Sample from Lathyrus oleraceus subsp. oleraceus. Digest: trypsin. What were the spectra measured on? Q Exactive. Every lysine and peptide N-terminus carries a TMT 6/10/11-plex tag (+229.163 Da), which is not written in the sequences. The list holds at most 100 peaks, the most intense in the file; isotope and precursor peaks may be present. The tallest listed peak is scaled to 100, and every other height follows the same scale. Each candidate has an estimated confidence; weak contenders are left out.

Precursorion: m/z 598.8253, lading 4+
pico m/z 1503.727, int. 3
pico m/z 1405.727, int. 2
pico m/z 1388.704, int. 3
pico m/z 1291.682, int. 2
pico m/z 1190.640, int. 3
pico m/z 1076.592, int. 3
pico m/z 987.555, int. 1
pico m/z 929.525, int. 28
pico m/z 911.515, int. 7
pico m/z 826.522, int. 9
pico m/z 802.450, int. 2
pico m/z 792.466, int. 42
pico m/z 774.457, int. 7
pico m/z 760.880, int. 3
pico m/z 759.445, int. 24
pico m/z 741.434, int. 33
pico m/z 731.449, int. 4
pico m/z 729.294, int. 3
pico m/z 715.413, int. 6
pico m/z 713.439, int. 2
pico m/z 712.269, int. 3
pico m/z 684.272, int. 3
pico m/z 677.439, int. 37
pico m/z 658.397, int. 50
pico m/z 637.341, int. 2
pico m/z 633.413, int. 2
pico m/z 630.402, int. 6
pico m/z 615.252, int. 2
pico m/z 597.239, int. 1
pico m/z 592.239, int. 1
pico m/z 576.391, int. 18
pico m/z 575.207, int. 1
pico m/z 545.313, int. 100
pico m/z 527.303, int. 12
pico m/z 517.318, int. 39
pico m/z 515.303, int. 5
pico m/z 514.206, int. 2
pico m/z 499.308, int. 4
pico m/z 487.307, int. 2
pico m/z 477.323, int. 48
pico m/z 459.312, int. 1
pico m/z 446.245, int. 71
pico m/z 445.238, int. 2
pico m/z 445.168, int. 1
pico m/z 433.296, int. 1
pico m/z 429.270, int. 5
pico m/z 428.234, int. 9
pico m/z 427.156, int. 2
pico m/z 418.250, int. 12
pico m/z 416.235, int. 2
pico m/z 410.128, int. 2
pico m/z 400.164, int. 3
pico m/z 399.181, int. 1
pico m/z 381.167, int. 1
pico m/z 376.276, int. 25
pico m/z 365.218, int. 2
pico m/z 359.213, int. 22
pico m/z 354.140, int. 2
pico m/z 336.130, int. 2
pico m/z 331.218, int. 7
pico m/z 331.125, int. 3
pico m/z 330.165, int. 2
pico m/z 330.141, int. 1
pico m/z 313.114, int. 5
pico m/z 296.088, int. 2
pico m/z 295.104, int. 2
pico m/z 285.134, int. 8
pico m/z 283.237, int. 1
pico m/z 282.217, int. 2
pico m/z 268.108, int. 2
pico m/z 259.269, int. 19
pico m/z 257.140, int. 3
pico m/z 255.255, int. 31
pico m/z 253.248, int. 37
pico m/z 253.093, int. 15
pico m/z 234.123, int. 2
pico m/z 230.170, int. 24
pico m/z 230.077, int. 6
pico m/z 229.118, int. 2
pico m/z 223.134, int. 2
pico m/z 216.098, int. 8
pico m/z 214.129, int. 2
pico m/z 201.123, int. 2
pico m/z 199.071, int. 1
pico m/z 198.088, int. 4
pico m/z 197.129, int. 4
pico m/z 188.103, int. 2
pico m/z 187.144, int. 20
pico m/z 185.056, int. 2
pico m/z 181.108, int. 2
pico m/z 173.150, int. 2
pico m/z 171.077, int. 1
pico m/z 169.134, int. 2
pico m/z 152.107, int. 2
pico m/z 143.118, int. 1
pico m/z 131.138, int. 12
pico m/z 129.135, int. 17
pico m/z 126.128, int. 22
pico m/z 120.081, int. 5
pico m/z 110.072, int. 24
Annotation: y1 at 376.276, y2 at 477.323, y3 at 576.391, y4 at 677.439, y5 at 792.466, y6 at 929.525, y7 at 1076.592, y8 at 1190.640, y9 at 1291.682, y10 at 1405.727, y11^2+ at 760.880, b1 at 359.213, b2 at 446.245, b3 at 545.313, b4 at 658.397, b5 at 759.445, b7 at 987.555, y2-H2O at 459.312, y5-H2O at 774.457, y6-H2O at 911.515, y9-H2O^2+ at 637.341, y10-NH3 at 1388.704, y11-NH3 at 1503.727, b2-H2O at 428.234, b3-H2O at 527.303, b5-H2O at 741.434, a1 at 331.218, a2 at 418.250, a3 at 517.318, a4 at 630.402, a5 at 731.449, internal NT-CO at 188.103, internal NT-H2O at 198.088, internal TV at 201.123, internal NT at 216.098, internal LD at 229.118, internal DN at 230.077, internal HD at 253.093, internal FH-CO at 257.140, internal FH at 285.134, internal DNT-H2O at 313.114, internal NTN at 330.141, internal TLD at 330.165, internal DNT at 331.125, internal HDT-H2O at 336.130, internal HDT at 354.140, internal FHD at 400.164, internal DNTN at 445.168, internal NFHD at 514.206, imm. H at 110.072, imm. F at 120.081, intact tag at 230.170, reporter ion at 126.128, reporter ion at 129.135, reporter ion at 131.138
Suggested sequence: ESVLTLDNTNFHDTVTK - 99%
Modifications: only the fixed ones | Calculated monoisotopic mass: 2391.2687 Da | Precursor error: +1.4 ppm | Backbone bonds with an ion: 16 of 16 | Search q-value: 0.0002 | Protein match: Protein disulfide-isomerase (KIW84_052612, A0A9D4WP68) | Location: 31-47 | Species: Pisum sativum | Order not fixed by the main ion series: none